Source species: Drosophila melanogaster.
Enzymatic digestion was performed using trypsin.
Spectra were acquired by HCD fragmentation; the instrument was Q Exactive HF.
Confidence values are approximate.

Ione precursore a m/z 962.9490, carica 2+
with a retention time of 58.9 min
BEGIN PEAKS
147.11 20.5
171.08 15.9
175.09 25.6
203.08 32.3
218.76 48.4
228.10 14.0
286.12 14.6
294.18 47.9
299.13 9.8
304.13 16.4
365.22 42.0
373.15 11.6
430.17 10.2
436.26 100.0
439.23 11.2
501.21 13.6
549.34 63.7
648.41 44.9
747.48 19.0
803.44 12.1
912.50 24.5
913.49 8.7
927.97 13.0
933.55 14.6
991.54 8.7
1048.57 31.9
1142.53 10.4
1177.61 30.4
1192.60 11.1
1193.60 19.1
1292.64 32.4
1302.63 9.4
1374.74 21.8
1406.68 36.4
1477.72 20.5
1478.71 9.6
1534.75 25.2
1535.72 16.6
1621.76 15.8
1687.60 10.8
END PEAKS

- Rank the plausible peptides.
  MATSGANDEDE(cam)VVIAAFK, probability 85%

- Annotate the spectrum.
  y1+ (147.11) | a2+ (175.09) | b2+ (203.08) | b3-H2O+ (286.12) | y2+ (294.18) | b3+ (304.13) | y3+ (365.22) | b4-H2O+ (373.15) | b5-H2O+ (430.17) | y4+ (436.26) | b6-H2O+ (501.21) | y5+ (549.34) | y6+ (648.41) | y7+ (747.48) | y8+ (933.55) | y9+ (1048.57) | y10+ (1177.61) | y11+ (1292.64) | y12+ (1406.68) | y13+ (1477.72) | y14+ (1534.75) | y15+ (1621.76)

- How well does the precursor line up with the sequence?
  Taking 962.9515 as the calculated m/z, the error equals -2.6 ppm.

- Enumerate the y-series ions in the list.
  y1, y2, y3, y4, y5, y6, y7, y8, y9, y10, y11, y12, y13, y14 and y15.